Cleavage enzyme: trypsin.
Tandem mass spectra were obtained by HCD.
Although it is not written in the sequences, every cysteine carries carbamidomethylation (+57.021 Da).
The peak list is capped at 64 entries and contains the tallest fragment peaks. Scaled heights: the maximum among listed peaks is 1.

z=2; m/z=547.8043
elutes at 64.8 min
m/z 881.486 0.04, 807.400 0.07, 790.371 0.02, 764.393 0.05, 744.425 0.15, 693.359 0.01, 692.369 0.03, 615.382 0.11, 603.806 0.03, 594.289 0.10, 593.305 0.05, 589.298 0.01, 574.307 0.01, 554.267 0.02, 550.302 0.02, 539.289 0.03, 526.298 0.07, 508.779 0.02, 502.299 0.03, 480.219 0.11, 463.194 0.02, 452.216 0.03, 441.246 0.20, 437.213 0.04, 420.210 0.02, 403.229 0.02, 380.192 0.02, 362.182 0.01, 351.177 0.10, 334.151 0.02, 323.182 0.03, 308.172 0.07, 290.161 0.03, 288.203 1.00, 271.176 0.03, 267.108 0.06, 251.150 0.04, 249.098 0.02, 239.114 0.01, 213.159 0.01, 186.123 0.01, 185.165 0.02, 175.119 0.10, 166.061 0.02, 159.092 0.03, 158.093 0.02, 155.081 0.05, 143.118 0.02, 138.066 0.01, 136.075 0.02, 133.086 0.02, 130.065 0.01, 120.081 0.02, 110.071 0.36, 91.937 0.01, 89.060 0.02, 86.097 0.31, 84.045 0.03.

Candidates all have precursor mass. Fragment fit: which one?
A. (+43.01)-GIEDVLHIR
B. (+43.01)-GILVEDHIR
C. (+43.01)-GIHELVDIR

Select C ((+43.01)-GIHELVDIR). The number of matched b and y ions is 5 for A, 5 for B and 13 for C.

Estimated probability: 99%
Labelled peaks: y2 at 288.203, immonium H at 110.071, immonium L/I at 86.097, y7++ at 441.246, y6 at 744.425, y5 at 615.382, b4 at 480.219, y1 at 175.119, b3 at 351.177, b7 at 807.400, internal HE at 267.108, b5 at 593.305, y7 at 881.486, internal IH at 251.150, a3 at 323.182, y2-NH3 at 271.176, y4 at 502.299, b6 at 692.369, immonium E-H2O at 84.045, prec-NH3++ at 539.289, internal IHE at 380.192, y3 at 403.229, internal HE-H2O at 249.098, y1-NH3 at 158.093, internal LV-CO at 185.165, internal HE-CO at 239.114, internal LV at 213.159, a2 at 186.123, internal IHE-H2O at 362.182